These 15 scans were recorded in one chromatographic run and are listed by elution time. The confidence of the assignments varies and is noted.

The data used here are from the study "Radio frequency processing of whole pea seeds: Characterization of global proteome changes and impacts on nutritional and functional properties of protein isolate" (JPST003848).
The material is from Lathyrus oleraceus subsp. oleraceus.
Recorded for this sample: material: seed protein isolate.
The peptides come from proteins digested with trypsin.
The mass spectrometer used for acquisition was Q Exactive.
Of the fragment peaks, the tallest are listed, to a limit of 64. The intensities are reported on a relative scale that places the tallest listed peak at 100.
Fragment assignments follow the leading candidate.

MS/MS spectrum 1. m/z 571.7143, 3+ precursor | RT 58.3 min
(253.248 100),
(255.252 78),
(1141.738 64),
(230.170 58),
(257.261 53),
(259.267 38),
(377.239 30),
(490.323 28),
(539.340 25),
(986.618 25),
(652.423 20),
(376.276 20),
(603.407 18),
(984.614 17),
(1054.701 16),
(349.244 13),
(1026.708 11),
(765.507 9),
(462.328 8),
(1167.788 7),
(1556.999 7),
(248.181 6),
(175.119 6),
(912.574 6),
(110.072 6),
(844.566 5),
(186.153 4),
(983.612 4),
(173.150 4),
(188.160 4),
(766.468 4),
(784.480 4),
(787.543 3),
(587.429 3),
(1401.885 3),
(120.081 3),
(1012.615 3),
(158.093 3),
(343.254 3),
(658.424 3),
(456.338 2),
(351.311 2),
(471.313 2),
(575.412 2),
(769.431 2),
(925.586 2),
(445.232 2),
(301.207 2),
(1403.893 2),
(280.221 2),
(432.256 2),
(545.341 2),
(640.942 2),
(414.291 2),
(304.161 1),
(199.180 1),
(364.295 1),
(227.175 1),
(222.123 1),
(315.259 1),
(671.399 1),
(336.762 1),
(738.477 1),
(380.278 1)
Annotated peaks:
175.119  y1
432.256  y4
545.341  y5
658.424  y6
925.586  y9
1012.615  y10
587.429  b1
787.543  b3
844.566  b4
471.313  b5²⁺
1054.701  b6
1167.788  b7
640.942  b8²⁺
158.093  y1-NH3
1026.708  a6
230.170  tag ion
Peptide call: [TMT6plex]-K[TMT6plex]LSGPILILGSR with an M+1 precursor (prob. 0.90)

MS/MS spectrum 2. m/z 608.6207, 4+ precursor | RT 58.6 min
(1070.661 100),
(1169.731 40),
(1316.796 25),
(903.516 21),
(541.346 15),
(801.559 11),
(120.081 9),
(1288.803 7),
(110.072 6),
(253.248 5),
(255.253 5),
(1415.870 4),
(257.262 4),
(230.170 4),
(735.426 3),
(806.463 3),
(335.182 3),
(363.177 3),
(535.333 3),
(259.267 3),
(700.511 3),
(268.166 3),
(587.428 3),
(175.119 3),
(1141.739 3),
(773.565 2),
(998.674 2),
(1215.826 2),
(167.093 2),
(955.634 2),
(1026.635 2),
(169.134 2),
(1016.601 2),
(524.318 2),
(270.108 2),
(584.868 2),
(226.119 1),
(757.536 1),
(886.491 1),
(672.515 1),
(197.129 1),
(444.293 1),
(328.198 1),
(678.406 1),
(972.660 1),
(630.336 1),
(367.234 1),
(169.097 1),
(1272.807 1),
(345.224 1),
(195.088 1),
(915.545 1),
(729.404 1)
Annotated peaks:
175.119  y1
345.224  y3
444.293  y4
541.346  y5
678.406  y6
735.426  y7
806.463  y8
903.516  y9
1016.601  y10
587.428  b1
700.511  b2
801.559  b3
955.634  b5
1070.661  b6
1169.731  b7
1316.796  b8
1415.870  b9
328.198  y3-NH3
524.318  y5-NH3
886.491  y9-NH3
672.515  a2
773.565  a3
1141.739  a7
1288.803  a8
167.093  int(GH-CO)
169.097  int(PA)
169.134  int(PV-CO)
195.088  int(GH)
197.129  int(PV)
226.119  int(PAG)
268.166  int(PVA)
270.108  int(PGD)
363.177  int(PAGH)
367.234  int(PVAV)
110.072  imm. H
120.081  imm. F
230.170  tag ion
Peptide call: [TMT6plex]-K[TMT6plex]LTPGDVFVIPAGHPVAVR (prob. 0.99)

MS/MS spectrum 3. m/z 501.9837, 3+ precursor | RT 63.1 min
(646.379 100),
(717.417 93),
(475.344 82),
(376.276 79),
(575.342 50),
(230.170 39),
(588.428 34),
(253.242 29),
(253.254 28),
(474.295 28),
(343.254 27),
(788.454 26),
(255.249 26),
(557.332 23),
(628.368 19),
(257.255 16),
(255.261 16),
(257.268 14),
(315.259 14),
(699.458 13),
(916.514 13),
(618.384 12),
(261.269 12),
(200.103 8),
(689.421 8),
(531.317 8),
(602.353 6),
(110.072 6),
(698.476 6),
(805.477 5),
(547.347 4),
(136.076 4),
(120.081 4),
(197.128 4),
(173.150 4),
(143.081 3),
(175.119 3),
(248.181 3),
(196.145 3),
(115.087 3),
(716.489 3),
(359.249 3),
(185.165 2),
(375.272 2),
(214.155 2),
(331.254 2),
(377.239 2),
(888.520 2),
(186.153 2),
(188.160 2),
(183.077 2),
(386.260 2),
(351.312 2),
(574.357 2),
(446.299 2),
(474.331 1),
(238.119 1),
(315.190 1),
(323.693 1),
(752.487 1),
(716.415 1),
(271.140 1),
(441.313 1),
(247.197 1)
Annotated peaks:
376.276  y1
475.344  y2
588.428  y3
716.489  y4
343.254  b1
474.295  b2
575.342  b3
646.379  b4
717.417  b5
788.454  b6
916.514  b7
359.249  y1-NH3
698.476  y4-H2O
699.458  y4-NH3
557.332  b3-H2O
628.368  b4-H2O
315.259  a1
446.299  a2
547.347  a3
618.384  a4
689.421  a5
888.520  a7
115.087  int(AA-CO)
143.081  int(AA)
200.103  int(AQ)
271.140  int(AAQ)
230.170  tag ion
Peptide call: [TMT6plex]-IMTAAAQLVK[TMT6plex] (prob. 0.99)

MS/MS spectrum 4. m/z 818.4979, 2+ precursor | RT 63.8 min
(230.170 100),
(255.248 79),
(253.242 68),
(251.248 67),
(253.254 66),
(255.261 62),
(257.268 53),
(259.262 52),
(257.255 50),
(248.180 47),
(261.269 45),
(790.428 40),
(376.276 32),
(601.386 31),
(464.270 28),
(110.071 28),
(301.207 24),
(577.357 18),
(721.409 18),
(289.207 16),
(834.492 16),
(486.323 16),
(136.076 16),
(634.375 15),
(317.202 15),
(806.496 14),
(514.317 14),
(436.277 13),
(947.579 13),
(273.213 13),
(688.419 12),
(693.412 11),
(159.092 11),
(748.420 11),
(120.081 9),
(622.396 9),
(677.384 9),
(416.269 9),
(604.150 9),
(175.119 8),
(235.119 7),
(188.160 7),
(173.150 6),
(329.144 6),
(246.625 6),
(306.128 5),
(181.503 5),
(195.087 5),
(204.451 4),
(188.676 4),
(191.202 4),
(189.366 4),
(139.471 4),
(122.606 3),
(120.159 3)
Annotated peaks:
376.276  y1
601.386  y3
688.419  y4
301.207  b1
464.270  b2
577.357  b3
634.375  b4
721.409  b5
834.492  b6
947.579  b7
486.323  y2-H2O
273.213  a1
436.277  a2
693.412  a5
806.496  a6
136.076  imm. Y
230.170  tag ion
Peptide call: [TMT6plex]-AYLGSLLSPQK[TMT6plex] with an M+1 precursor (prob. 0.99)

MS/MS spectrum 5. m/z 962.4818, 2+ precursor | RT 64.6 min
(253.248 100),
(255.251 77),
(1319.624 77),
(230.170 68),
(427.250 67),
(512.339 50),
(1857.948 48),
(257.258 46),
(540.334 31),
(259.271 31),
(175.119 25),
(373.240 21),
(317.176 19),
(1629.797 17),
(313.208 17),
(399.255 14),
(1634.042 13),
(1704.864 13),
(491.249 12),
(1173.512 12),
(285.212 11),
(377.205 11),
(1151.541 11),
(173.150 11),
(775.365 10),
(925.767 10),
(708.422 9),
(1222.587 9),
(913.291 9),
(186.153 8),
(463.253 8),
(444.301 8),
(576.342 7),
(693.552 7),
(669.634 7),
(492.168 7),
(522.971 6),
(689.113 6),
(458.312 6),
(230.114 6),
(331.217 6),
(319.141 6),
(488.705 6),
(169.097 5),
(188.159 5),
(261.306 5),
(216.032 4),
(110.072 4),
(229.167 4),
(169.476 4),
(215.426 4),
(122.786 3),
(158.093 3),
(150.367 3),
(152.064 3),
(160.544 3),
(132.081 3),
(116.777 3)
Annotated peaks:
175.119  y1
775.365  y6
1151.541  y9
1222.587  y10
1319.624  y11
377.205  b1
491.249  b2
158.093  y1-NH3
427.250  b2-CH4SO
540.334  b3-CH4SO
708.422  b5-CH4SO
463.253  a2
576.342  a3
230.170  tag ion
Peptide call: [TMT6plex]-M[Oxidation]NIPATQFGNWGWR with an M+1 precursor (prob. 0.99)

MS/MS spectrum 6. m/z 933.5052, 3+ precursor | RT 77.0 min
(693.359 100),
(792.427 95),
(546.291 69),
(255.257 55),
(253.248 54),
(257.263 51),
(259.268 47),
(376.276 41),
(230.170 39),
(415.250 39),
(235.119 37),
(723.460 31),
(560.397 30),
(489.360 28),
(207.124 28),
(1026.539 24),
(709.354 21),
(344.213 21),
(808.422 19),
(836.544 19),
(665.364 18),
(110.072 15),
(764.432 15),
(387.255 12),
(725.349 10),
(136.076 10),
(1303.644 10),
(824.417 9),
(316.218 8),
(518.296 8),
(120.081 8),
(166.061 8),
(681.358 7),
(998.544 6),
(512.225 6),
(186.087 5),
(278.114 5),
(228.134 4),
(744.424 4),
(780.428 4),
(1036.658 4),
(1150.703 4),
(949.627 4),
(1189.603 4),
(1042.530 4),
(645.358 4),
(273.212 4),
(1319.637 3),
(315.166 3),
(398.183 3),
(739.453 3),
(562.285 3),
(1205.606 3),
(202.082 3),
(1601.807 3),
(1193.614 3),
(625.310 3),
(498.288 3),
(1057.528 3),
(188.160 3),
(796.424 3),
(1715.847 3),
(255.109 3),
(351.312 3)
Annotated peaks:
376.276  y1
489.360  y2
560.397  y3
723.460  y4
836.544  y5
949.627  y6
1036.658  y7
1150.703  y8
344.213  b1
824.417  b12²⁺
316.218  a1
315.166  int(NSI)
398.183  int(PHY)
512.225  int(PHYN)
625.310  int(PHYNL)
110.072  imm. H
120.081  imm. F
136.076  imm. Y
230.170  tag ion
Peptide call: [TMT6plex]-NTM[Oxidation]FVPHYNLNANSIIYALK[TMT6plex] with an M+1 precursor (prob. 0.40); or [TMT6plex]-NTM[Oxidation]FVPHYN[Deamidated]LNANSIIYALK[TMT6plex] (prob. 0.20); or [TMT6plex]-NTM[Oxidation]FVPHYNLN[Deamidated]ANSIIYALK[TMT6plex] (prob. 0.20)
The 1 Da shift has two readings: isotope or deamidation.

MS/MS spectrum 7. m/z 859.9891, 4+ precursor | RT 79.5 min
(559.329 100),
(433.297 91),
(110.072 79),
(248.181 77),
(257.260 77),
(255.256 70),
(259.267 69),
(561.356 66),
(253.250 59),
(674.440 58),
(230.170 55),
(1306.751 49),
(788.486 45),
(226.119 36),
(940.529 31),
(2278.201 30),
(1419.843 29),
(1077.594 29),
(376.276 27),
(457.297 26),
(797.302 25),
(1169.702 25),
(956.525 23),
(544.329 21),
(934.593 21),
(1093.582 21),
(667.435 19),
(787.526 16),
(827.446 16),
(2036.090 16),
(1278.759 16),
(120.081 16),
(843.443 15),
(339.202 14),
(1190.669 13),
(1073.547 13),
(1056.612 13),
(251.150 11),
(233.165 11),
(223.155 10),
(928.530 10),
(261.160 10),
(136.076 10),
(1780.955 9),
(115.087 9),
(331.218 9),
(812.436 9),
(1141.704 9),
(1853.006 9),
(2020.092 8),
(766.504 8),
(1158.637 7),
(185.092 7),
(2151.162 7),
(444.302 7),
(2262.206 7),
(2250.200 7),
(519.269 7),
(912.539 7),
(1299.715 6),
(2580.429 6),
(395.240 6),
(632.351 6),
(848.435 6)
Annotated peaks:
376.276  y1
457.297  b2
667.435  b4
766.504  b5
940.529  y14-H2O²⁺
2151.162  y17-H2O
120.081  imm. F
230.170  tag ion
Peptide call: [TMT6plex]-NIPLVFLQNITGFMVGSK[TMT6plex]SEAN[Deamidated]GIAK[TMT6plex] (prob. 0.20); or [TMT6plex]-NIPLVFLQN[Deamidated]ITGFMVGSK[TMT6plex]SEANGIAK[TMT6plex] (prob. 0.10)

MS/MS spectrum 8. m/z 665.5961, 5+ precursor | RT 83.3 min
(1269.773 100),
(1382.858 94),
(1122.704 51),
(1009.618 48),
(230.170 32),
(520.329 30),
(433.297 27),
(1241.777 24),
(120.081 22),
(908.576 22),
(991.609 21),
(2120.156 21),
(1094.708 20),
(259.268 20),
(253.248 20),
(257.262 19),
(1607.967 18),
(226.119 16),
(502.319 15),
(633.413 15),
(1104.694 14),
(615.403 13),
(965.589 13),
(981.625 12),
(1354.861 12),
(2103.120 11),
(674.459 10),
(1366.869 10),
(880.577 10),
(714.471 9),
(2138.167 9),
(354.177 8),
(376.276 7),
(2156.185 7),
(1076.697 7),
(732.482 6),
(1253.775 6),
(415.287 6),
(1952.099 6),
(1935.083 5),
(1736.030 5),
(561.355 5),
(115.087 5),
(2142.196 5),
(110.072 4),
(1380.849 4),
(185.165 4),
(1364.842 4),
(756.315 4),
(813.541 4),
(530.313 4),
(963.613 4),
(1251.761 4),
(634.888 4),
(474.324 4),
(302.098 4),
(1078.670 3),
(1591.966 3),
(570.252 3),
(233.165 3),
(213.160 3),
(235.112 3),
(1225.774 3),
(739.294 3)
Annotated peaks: none made
Peptide call: unknown

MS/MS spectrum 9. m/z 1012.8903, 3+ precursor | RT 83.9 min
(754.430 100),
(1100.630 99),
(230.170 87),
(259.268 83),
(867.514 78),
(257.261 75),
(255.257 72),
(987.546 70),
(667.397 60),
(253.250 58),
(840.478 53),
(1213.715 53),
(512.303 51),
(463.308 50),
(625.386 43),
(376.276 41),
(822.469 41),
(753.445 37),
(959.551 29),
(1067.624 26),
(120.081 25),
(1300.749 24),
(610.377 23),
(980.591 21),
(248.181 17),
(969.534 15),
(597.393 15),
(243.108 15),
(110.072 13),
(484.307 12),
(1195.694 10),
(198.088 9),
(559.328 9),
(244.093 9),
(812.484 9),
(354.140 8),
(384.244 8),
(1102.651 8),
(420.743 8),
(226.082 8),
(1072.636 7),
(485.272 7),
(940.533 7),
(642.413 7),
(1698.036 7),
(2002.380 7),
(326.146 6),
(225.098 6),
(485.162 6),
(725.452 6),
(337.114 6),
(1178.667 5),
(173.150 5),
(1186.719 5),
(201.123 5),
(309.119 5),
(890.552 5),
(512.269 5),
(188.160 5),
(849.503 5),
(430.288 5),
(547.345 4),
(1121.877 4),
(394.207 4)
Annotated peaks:
376.276  y1
463.308  y2
610.377  y3
667.397  y4
754.430  y5
867.514  y6
980.591  y7
1067.624  y8
1195.694  y9
384.244  b2
512.303  b3
625.386  b4
753.445  b5
840.478  b6
987.546  b7
1100.630  b8
1213.715  b9
1300.749  b10
849.503  y6-H2O
1178.667  y9-NH3
822.469  b6-H2O
969.534  b7-H2O
484.307  a3
597.393  a4
725.452  a5
812.484  a6
959.551  a7
1072.636  a8
201.123  int(LS)
243.108  int(NQ)
120.081  imm. F
230.170  tag ion
Peptide call: [TMT6plex]-PGQIQSFLLSGNQNQQSILSGFSK[TMT6plex] (prob. 0.50); or [TMT6plex]-PGQLQSFLLSGNQNQQSILSGFSK[TMT6plex] (prob. 0.50)
The I/L forms fit the peaks equally well.

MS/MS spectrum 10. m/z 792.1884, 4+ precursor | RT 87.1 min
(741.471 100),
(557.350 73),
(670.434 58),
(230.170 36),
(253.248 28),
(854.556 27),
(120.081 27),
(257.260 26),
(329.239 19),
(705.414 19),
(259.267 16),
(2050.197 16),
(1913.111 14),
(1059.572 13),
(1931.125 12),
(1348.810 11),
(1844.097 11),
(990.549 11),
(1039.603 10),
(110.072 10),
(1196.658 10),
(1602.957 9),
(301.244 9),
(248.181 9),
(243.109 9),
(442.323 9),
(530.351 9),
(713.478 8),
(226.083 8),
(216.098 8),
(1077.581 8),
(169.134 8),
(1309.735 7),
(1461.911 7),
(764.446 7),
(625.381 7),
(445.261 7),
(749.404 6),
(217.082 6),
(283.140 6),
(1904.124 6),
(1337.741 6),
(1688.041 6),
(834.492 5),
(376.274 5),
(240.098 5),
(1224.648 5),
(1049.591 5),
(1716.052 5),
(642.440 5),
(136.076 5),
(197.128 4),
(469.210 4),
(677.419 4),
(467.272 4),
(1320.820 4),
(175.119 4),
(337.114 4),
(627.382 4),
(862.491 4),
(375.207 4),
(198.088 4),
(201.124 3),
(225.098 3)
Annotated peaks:
329.239  b1
442.323  b2
557.350  b3
670.434  b4
741.471  b5
854.556  b6
1320.820  b10
1602.957  b13
1716.052  b14
1844.097  b15
1931.125  b16
1039.603  b17²⁺
216.098  y2-H2O
217.082  y2-NH3
1913.111  b16-H2O
301.244  a1
642.440  a4
713.478  a5
1688.041  a14
169.134  int(PV-CO)
197.128  int(PV)
201.124  int(LS)
243.109  int(NQ)
283.140  int(PGQ)
467.272  int(PVNR)
120.081  imm. F
230.170  tag ion
Peptide call: [TMT6plex]-VLDLAIPVNRPGQIQSFLLSGNQNQQS (prob. 0.45); or [TMT6plex]-VLDLAIPVNRPGQLQSFLLSGNQNQQS (prob. 0.45)
The I/L forms fit the peaks equally well.

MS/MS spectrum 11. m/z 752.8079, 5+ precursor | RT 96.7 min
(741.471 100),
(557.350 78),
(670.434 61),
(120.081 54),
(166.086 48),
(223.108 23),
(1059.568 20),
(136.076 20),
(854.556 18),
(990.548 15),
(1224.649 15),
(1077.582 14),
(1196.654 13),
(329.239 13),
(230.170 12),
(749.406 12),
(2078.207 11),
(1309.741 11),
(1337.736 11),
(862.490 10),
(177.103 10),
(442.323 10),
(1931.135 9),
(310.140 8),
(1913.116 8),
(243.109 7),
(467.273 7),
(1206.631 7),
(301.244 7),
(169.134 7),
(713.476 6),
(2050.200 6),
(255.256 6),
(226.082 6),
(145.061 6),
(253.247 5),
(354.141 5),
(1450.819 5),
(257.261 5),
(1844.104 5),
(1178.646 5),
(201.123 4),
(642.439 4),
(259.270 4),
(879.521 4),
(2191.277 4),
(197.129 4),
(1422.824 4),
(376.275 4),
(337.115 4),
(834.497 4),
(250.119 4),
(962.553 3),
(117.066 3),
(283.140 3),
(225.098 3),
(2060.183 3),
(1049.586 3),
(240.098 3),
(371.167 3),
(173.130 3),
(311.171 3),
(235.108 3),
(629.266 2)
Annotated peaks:
166.086  y1
223.108  y2
310.140  y3
329.239  b1
442.323  b2
557.350  b3
670.434  b4
741.471  b5
854.556  b6
1844.104  b15
1931.135  b16
2078.207  b17
2191.277  b18
1913.116  b16-H2O
2060.183  b17-H2O
301.244  a1
642.439  a4
713.476  a5
2050.200  a17
749.406  precursor-NH3⁵⁺
117.066  int(SG-CO)
145.061  int(SG)
169.134  int(PV-CO)
173.130  int(LS-CO)
197.129  int(PV)
201.123  int(LS)
235.108  int(SF)
243.109  int(NQ)
283.140  int(PGQ)
311.171  int(PVN)
371.167  int(QNQ)
467.273  int(PVNR)
120.081  imm. F
136.076  imm. Y
230.170  tag ion
Peptide call: [TMT6plex]-VLDLAIPVNRPGQLQSFLLSGNQNQQNYLSGF (prob. 0.90)

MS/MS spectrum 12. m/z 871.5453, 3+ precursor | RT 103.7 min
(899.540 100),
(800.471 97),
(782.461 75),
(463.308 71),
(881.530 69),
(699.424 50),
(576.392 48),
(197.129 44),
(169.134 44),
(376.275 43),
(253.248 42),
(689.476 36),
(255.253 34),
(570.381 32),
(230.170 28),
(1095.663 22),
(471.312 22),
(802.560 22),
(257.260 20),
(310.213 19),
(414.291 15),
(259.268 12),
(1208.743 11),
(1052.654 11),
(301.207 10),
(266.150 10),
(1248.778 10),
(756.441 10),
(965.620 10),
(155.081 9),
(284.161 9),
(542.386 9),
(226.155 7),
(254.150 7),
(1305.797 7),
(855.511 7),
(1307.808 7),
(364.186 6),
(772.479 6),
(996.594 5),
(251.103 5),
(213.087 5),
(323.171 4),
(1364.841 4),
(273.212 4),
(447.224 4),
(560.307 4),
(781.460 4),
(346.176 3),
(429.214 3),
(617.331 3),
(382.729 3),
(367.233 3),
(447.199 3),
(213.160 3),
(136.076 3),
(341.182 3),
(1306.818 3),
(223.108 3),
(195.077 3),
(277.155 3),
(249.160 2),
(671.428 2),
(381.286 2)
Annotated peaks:
376.275  y1
463.308  y2
576.392  y3
689.476  y4
802.560  y5
965.620  y6
1052.654  y7
1248.778  y9
1305.797  y10
301.207  b1
414.291  b2
471.312  b3
570.381  b4
699.424  b5
800.471  b6
899.540  b7
996.594  b8
1095.663  b9
1208.743  b10
1307.808  b11
1364.841  b12
782.461  b6-H2O
881.530  b7-H2O
273.212  a1
542.386  a4
671.428  a5
772.479  a6
155.081  int(GP)
169.134  int(VP-CO)
197.129  int(VP)
213.160  int(VL)
223.108  int(SY-CO)
249.160  int(YL-CO)
251.103  int(SY)
254.150  int(VGP)
266.150  int(PVS-H2O)
277.155  int(YL)
284.161  int(PVS)
310.213  int(PVL)
341.182  int(GPVS)
346.176  int(SYL-H2O)
364.186  int(SYL)
367.233  int(LVGP)
447.224  int(PVSY)
560.307  int(PVSYL)
136.076  imm. Y
230.170  tag ion
Peptide call: [TMT6plex]-ALGVETVPVLVGPVSYLLLSK[TMT6plex] (prob. 0.99)

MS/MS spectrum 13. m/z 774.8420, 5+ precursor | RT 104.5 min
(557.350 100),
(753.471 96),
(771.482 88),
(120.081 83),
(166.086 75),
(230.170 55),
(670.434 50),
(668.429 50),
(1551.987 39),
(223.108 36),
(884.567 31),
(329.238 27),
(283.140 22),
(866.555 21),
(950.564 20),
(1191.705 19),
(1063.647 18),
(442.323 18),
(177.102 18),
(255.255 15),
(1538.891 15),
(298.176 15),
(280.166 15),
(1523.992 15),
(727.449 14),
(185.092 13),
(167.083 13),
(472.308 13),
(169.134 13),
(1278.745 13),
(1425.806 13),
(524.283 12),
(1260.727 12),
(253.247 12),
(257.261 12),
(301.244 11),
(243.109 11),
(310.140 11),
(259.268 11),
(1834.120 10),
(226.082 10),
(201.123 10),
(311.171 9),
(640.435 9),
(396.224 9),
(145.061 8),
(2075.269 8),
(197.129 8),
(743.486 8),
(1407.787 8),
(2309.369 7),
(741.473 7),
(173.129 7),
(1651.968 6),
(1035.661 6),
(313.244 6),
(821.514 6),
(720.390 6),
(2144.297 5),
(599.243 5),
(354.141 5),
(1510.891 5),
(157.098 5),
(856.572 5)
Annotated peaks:
166.086  y1
223.108  y2
310.140  y3
720.390  y7
329.238  b1
442.323  b2
557.350  b3
670.434  b4
771.482  b5
884.567  b6
1551.987  b10
1834.120  b13
2075.269  b15
2309.369  b17
753.471  b5-H2O
866.555  b6-H2O
2144.297  b16-H2O
301.244  a1
743.486  a5
856.572  a6
1523.992  a10
145.061  int(SG)
157.098  int(PS-CO)
167.083  int(PS-H2O)
169.134  int(PV-CO)
173.129  int(LS-CO)
185.092  int(PS)
197.129  int(PV)
201.123  int(LS)
243.109  int(QN)
280.166  int(PSL-H2O)
283.140  int(PGQ)
298.176  int(PSL)
311.171  int(PVN)
396.224  int(PGQL)
472.308  int(NK[TMT6plex])
524.283  int(PGQLQ)
668.429  int(PVNK[TMT6plex])
120.081  imm. F
230.170  tag ion
Peptide call: [TMT6plex]-VLDLTIPVNK[TMT6plex]PGQLQSFLLSGTQNQPSLLSGF (prob. 0.90)

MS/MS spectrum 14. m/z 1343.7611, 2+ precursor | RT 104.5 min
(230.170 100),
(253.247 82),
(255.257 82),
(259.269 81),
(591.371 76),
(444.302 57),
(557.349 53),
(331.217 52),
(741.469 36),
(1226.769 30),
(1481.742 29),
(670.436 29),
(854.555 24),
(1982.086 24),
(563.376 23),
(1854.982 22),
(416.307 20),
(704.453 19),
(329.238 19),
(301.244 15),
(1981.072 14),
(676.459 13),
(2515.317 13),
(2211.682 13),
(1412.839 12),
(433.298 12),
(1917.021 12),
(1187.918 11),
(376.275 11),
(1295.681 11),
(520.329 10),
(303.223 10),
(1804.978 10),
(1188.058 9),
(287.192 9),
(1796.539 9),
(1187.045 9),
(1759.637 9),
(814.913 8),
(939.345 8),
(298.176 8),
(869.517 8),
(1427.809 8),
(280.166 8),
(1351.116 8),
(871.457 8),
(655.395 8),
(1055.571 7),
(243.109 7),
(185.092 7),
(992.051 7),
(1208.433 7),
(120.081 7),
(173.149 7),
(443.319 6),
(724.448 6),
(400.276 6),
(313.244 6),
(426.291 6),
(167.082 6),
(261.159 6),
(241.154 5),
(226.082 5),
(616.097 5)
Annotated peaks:
376.275  y1
433.298  y2
520.329  y3
331.217  b1
444.302  b2
591.371  b3
704.453  b4
426.291  b2-H2O
303.223  a1
416.307  a2
563.376  a3
676.459  a4
120.081  imm. F
230.170  tag ion
Peptide call: [+229.1629]-TLFLPQC[+45.9877]TDADFILVVLSGK[+229.1629] with an M+2 precursor (prob. 0.55)

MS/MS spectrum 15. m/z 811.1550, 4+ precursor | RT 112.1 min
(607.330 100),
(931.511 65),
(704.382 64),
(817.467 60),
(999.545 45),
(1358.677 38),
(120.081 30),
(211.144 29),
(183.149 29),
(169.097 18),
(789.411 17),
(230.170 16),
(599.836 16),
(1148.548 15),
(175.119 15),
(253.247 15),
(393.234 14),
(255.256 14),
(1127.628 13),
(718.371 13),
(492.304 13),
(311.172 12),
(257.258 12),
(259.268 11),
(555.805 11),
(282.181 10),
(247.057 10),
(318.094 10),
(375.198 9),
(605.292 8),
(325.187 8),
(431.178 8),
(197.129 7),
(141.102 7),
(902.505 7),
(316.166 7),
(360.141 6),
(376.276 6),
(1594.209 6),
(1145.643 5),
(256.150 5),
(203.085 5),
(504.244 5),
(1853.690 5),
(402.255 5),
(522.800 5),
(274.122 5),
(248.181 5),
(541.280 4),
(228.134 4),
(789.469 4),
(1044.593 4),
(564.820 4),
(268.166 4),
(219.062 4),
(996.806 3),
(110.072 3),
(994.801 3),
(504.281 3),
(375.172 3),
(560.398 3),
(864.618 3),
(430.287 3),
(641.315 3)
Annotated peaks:
175.119  y1
375.198  y3
504.244  y4
605.292  y5
718.371  y6
789.411  y7
902.505  y8
999.545  y9
1148.548  y10
1358.677  y12
393.234  b1
492.304  b2
607.330  b3
704.382  b4
817.467  b5
931.511  b6
1044.593  b7
1145.643  b8
1127.628  b8-H2O
789.469  a5
141.102  int(PA-CO)
169.097  int(PA)
183.149  int(PL-CO)
203.085  int(AM)
211.144  int(PL)
219.062  int(C[+45.9877]P-CO)
228.134  int(LN)
247.057  int(C[+45.9877]P)
274.122  int(AMA)
282.181  int(PLA)
316.166  int(PAF)
318.094  int(AC[+45.9877]P)
325.187  int(PLN)
360.141  int(PLC[+45.9877])
375.172  int(TAMA)
431.178  int(C[+45.9877]PLA)
641.315  int(PLC[+45.9877]PLA)
120.081  imm. F
230.170  tag ion
Peptide call: [+229.1629]-YVDPLNITAMAC[+45.9877]PAFPLC[+45.9877]PLAITEAER with an M+1 precursor (prob. 0.90)